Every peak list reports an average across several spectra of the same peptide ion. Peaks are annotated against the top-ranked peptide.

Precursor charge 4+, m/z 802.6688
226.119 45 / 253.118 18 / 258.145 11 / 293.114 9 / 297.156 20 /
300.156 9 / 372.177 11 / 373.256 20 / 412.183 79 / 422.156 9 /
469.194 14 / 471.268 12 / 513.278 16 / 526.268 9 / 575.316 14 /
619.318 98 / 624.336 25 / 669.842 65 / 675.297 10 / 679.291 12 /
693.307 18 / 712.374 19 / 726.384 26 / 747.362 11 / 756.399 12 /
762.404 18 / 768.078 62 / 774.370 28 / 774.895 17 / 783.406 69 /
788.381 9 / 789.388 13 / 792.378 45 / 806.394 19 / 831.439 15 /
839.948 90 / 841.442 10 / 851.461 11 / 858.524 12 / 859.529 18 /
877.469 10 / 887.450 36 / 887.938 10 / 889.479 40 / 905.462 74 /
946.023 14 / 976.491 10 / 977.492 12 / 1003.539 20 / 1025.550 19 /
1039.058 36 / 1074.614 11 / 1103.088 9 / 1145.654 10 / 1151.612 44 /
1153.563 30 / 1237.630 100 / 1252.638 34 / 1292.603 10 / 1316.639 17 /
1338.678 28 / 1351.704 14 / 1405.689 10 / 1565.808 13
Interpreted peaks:
y3: 373.26
y5: 575.32
y6: 712.37
b3: 258.15
b6: 679.29
b7: 792.38
b8: 905.46
b12: 1316.64
y13-18^2: 774.90
y14-18^2: 831.44
b7-18: 774.37
b8-18: 887.45
a8: 877.47
int(PQA): 297.16
int(ADL): 300.16
int(EEL): 372.18
int(PQAD): 412.18
int(YEE): 422.16
int(PQADLV): 624.34
Possible identities:
#1 VGTYEELIPQADLVINLTPDK[Carboxymethyl]QHSDVVR, good
Modified residues: carboxymethylation on K21 | Chemical formula: C141H227N37O48 | Taxon: Escherichia coli

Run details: Origin (species): Escherichia coli. The method of fragmentation was HCD.